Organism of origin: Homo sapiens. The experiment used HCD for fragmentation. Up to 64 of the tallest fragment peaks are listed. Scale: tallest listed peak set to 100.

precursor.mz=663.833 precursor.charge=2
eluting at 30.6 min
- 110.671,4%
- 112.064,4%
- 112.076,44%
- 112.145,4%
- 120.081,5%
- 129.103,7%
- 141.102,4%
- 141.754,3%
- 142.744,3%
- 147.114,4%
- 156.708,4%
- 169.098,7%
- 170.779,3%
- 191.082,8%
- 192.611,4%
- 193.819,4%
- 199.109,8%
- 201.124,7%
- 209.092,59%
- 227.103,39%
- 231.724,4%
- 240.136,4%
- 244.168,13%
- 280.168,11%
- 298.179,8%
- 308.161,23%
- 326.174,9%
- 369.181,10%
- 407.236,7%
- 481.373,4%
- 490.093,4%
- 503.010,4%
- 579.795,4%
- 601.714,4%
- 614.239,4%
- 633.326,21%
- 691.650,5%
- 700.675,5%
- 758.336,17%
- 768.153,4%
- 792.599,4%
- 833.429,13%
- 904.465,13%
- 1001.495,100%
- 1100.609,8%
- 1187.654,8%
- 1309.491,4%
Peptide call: (ac)-PSVPAAEPEYPK 0.99
Modified residues: acetylation on the N-terminus | Chemical formula: C61H91N13O20 | Intensity explained: 68% | From protein: Adenylate kinase 2, mitochondrial (AK2, P54819) | Protein positions: 3-14 | Organism: Homo sapiens | Measured neutral mass: 1325.651 Da | Order not shown by the fragments: P1-S2, P4-E7, P8-E9
Peaks accounted for:
- 112.076: a1
- 129.103: y1-H2O
- 141.102: PA-CO internal
- 147.114: y1
- 169.098: PA internal
- 199.109: a2
- 209.092: b2-H2O
- 227.103: b2
- 240.136: PAA internal
- 244.168: y2
- 298.179: a3
- 308.161: b3-H2O
- 326.174: b3
- 369.181: PAAE internal
- 407.236: y3
- 633.326: y5
- 1001.495: y9